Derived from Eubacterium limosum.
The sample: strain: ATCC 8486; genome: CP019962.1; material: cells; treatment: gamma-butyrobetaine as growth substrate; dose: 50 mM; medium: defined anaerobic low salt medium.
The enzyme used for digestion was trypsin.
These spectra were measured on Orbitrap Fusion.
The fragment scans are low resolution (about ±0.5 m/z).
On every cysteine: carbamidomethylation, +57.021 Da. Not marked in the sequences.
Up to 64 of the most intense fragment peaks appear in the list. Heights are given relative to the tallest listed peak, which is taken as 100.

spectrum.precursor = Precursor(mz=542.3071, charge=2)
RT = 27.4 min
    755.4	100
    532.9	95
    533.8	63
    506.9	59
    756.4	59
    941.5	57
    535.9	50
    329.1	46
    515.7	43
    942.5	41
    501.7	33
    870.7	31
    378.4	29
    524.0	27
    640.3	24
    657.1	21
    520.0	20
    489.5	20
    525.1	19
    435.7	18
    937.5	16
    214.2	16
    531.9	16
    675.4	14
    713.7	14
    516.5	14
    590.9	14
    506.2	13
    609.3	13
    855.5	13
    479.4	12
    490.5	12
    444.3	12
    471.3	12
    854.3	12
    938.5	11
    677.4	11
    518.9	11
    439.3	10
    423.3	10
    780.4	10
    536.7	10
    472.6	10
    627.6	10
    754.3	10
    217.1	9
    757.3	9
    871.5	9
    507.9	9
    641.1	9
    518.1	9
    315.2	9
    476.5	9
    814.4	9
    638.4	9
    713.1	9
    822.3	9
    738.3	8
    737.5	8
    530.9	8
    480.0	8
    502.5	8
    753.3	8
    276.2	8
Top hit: AAADPDVLAIK
ID confidence: 99%
Also possible: n/a
Formula: C48H82N12O16
Monoisotopic mass: 1082.5972 Da
Mass error: +2.3 ppm
Matched intensity: 46%
Bond coverage: 7 of 10
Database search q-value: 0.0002
Order taken from the database: P5-V7, A9-I10
Matched peaks:
214.2	b3
329.1	b4
378.4	y7++
435.7	y8++
444.3	y4
471.3	y9++
506.9	y10++
532.9	parent-H2O++
640.3	b7
753.3	b8
755.4	y7
756.4	y7 M+1
937.5	b10
938.5	b10 M+1
941.5	y9
942.5	y9 M+1